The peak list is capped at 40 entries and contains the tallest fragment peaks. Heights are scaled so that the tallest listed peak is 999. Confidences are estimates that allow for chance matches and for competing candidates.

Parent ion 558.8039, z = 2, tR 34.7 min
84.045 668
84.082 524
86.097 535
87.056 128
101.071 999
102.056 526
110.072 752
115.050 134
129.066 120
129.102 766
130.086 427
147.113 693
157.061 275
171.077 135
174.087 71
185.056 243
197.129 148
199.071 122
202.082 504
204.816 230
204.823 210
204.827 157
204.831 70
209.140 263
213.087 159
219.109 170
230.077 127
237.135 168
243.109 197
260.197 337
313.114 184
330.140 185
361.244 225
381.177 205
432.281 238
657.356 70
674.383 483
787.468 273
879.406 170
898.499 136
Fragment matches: 147.113 = y1 | 260.197 = y2 | 361.244 = y3 | 432.281 = y4 | 674.383 = y6 | 787.468 = y7 | 202.082 = b2 | 330.140 = b3 | 129.102 = y1-H2O | 130.086 = y1-NH3 | 657.356 = y6-NH3 | 898.499 = y8-NH3 | 185.056 = b2-NH3 | 313.114 = b3-NH3 | 174.087 = a2 | 84.045 = imm. Q-NH3 | 84.082 = imm. K-NH3 | 86.097 = imm. L/I | 87.056 = imm. N | 101.071 = imm. Q
Shortlist:
1. SNQLNQATLK (prob. 99%)
PTMs: none | Chemical formula: C46H81N15O17 | Monoisotopic mass: 1115.5935 Da | Backbone bonds with an ion: 7 of 9 | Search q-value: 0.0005

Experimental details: Digest: trypsin. Mass spectrometer: Q Exactive.